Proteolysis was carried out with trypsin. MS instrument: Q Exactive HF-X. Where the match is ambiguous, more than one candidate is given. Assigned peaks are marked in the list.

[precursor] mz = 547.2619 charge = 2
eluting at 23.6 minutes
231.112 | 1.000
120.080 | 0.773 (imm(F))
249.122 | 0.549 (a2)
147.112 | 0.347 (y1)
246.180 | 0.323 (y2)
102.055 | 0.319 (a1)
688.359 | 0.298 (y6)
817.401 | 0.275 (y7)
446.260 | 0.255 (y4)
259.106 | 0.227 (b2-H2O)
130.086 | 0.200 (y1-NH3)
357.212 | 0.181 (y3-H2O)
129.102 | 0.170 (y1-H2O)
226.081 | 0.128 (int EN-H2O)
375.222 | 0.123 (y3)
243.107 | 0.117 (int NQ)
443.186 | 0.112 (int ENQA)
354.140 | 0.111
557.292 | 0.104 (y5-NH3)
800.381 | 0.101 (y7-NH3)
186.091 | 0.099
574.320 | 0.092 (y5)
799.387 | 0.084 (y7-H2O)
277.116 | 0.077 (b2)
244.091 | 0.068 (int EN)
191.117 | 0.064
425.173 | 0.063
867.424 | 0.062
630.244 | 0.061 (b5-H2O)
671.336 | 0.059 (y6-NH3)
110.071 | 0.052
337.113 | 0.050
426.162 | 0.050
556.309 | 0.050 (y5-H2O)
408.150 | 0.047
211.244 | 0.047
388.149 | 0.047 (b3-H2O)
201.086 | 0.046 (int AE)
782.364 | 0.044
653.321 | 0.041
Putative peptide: EFENQAEVK
How sure: very high
Modified residues: none; Molecular formula: C47H72N12O18; Backbone bonds with an ion: 7 of 8; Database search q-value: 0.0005; Observed mass: 1092.509 Da; Order taken from the database: E1-F2